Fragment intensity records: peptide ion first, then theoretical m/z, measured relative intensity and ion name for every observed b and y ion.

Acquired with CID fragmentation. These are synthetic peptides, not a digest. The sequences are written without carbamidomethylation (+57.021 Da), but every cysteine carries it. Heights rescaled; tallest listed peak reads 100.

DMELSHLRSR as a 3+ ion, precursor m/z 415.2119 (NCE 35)
175.119 1 y1+
209.630 1 y3++
247.075 10 b2+
262.151 1 y2+
266.172 1 y4++
334.701 3 y5++
357.150 1 b6++
376.117 6 b3+
378.217 20 y6++
418.252 1 y3+
434.759 46 y7++
489.201 1 b4+
491.742 1 b8++
499.281 100 y8++
531.336 1 y4+
535.258 1 b9++
564.801 2 y9++
576.233 1 b5+
668.395 1 y5+
713.292 1 b6+
755.427 1 y6+
826.376 1 b7+

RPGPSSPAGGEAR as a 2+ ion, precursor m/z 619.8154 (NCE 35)
175.119 1 y1+
246.156 60 y2+
254.161 9 b2+
311.183 1 b3+
329.169 1 y7++
340.180 1 b7++
375.199 1 y3+
404.209 1 b9++
408.235 1 b4+
416.201 1 y9++
432.220 3 y4+
432.720 3 b10++
464.728 2 y10++
489.242 2 y5+
493.239 1 y11++
495.267 3 b5+
497.241 3 b11++
532.760 4 b12++
541.765 9 y12++
560.279 1 y6+
582.299 10 b6+
657.331 12 y7+
679.352 1 b7+
744.363 5 y8+
750.389 9 b8+
807.411 6 b9+
831.396 2 y9+
864.432 9 b10+
928.448 6 y10+
985.470 16 y11+
993.475 100 b11+
1064.512 15 b12+
1082.522 34 y12+

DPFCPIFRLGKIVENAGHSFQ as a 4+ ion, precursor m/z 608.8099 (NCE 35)
213.087 3 b2+
288.132 1 y5++
294.145 2 y2+
323.651 1 y6++
360.155 6 b3+
381.177 1 y3+
410.547 1 y11+++
429.554 1 y12+++
444.569 1 b11+++
445.194 1 y8++
482.264 1 b12+++
494.728 1 y9++
515.287 1 b13+++
517.250 1 b8++
518.236 1 y4+
519.283 2 y14+++
520.186 7 b4+
558.301 2 b14+++
568.306 8 y15+++
575.257 4 y5+
596.315 2 b15+++
602.303 1 b10++
615.317 1 y11++
617.239 1 b5+
619.994 1 b16+++
639.001 100 b17+++
643.828 2 y12++
646.294 3 y6+
666.350 1 b11++
684.688 8 b18+++
700.370 1 y13++
713.698 12 b19+++
722.892 2 b12++
730.323 1 b6+
760.337 3 y7+
772.426 1 b13++
773.069 1 y20+++
778.421 1 y14++
836.948 1 b14++
851.955 1 y15++
877.391 1 b7+
889.380 2 y8+
893.969 1 b15++
908.497 1 y16++
929.488 1 b16++
957.023 14 y17++
957.998 8 b17++
988.448 1 y9+
1026.528 1 b18++
1033.492 1 b8+
1101.532 1 y10+
1110.573 1 y19++
1143.578 1 b20++
1146.576 1 b9+
1203.598 1 b10+
1229.627 1 y11+
1331.693 1 b11+
1702.902 1 y15+

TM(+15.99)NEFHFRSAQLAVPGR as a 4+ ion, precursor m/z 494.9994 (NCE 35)
165.100 6 y3++
175.119 4 y1+
214.634 3 y4++
232.140 3 y2+
249.090 3 b2+
250.153 1 y5++
306.695 1 y6++
329.193 94 y3+
352.209 1 y10+++
360.496 1 b8+++
363.133 1 b3+
370.724 1 y7++
388.655 2 b6++
389.506 1 b9+++
406.243 1 y8++
413.185 1 b10+++
428.262 31 y4+
446.918 9 y12+++
449.759 3 y9++
455.872 22 b11+++
462.189 3 b7++
499.299 2 y5+
517.245 56 b13+++
527.809 2 y10++
538.955 1 y14+++
540.240 1 b8++
550.268 12 b14+++
576.969 33 y15+++
583.756 1 b9++
601.344 13 y11++
601.626 13 b16+++
612.383 5 y6+
619.275 2 b10++
625.981 17 y16+++
639.244 2 b5+
669.873 4 y12++
683.304 49 b11++
739.846 49 b12++
743.407 2 y13++
775.364 100 b13++
776.303 31 b6+
807.929 1 y14++
811.478 1 y8+
824.899 12 b14++
873.425 1 b15++
901.936 1 b16++
923.372 1 b7+
1079.473 1 b8+
1237.542 1 b10+